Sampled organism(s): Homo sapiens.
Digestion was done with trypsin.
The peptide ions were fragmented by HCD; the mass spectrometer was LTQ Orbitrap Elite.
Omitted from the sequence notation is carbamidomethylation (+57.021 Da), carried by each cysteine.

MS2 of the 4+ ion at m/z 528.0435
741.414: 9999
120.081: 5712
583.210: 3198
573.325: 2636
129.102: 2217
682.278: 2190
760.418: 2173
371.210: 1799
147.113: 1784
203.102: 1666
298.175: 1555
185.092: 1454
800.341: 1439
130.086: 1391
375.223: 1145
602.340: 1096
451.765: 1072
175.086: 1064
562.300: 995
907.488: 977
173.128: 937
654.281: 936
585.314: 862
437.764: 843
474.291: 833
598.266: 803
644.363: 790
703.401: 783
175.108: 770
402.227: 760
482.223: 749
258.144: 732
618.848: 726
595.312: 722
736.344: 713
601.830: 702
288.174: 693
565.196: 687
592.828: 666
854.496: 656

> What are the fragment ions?
147.11 is y1 | 375.22 is y3 | 474.29 is y4 | 602.34 is y5 | 703.40 is y6 | 760.42 is y7 | 907.49 is y8 | 402.23 is b7²⁺ | 451.77 is b8²⁺ | 601.83 is b11²⁺ | 129.10 is y1-H2O | 130.09 is y1-NH3 | 258.14 is y2-H2O | 595.31 is y11-H2O²⁺ | 585.31 is b5-H2O | 592.83 is b11-H2O²⁺ | 120.08 is imm(F)

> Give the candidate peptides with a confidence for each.
GRNKFVTVQATFGTQVVEK (confident)

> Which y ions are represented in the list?
y1, y3, y4, y5, y6, y7 and y8.

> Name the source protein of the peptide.
Complement C3 (C3, P01024), residues 101 to 119.